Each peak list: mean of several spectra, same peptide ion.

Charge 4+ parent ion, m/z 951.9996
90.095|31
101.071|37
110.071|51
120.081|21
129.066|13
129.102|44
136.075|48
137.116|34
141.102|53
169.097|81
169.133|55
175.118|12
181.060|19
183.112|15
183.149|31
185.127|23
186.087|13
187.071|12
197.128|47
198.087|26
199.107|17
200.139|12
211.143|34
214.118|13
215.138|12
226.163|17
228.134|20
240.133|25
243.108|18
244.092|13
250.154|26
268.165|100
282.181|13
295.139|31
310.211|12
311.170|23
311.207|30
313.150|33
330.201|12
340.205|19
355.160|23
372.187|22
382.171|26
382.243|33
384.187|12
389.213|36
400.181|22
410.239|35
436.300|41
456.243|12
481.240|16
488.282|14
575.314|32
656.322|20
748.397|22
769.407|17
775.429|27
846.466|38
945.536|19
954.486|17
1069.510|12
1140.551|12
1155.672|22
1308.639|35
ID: APVAAPSQSVATGAVNEIHTSPYSKDAPLVASLSVNQK
Chance of being right: 0.90
PTMs: none
Elemental formula: C166H270N46O56
Calculated monoisotopic mass: 3803.9694 Da
Bond coverage: 10 of 37
Protein: Sulfite reductase [NADPH] flavoprotein alpha-component (cysJ, P38038)
Protein positions: 209-246
Protein's organism: Escherichia coli
Order not fixed by the main ion series: A1-P2, P6-A27, P28-L29, S32-L33, N36-K38
Ions assigned:
90.095|31 = unassigned
101.071|37 = imm(Q)
110.071|51 = imm(H)
120.081|21 = unassigned
129.066|13 = unassigned
129.102|44 = y1-18
136.075|48 = imm(Y)
137.116|34 = unassigned
141.102|53 = a2
169.097|81 = b2
169.133|55 = unassigned
175.118|12 = unassigned
181.060|19 = unassigned
183.112|15 = unassigned
183.149|31 = unassigned
185.127|23 = unassigned
186.087|13 = unassigned
187.071|12 = unassigned
197.128|47 = unassigned
198.087|26 = unassigned
199.107|17 = unassigned
200.139|12 = unassigned
211.143|34 = unassigned
214.118|13 = unassigned
215.138|12 = unassigned
226.163|17 = unassigned
228.134|20 = internal-GAV
240.133|25 = internal-AAP
243.108|18 = unassigned
244.092|13 = unassigned
250.154|26 = b3-18
268.165|100 = b3
282.181|13 = internal-APL
295.139|31 = internal-PSQ-18
310.211|12 = internal-PLV
311.170|23 = unassigned
311.207|30 = unassigned
313.150|33 = internal-PSQ
330.201|12 = unassigned
340.205|19 = unassigned
355.160|23 = unassigned
372.187|22 = y3-17
382.171|26 = unassigned
382.243|33 = a5
384.187|12 = internal-APSQ
389.213|36 = y3
400.181|22 = internal-PSQS
410.239|35 = b5
436.300|41 = unassigned
456.243|12 = internal-VNEI
481.240|16 = internal-EIHT
488.282|14 = y4
575.314|32 = y5
656.322|20 = unassigned
748.397|22 = unassigned
769.407|17 = unassigned
775.429|27 = y7
846.466|38 = y8
945.536|19 = y9
954.486|17 = unassigned
1069.510|12 = unassigned
1140.551|12 = unassigned
1155.672|22 = y11
1308.639|35 = unassigned

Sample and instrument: The sample derives from Escherichia coli. Fragmentation was carried out by HCD.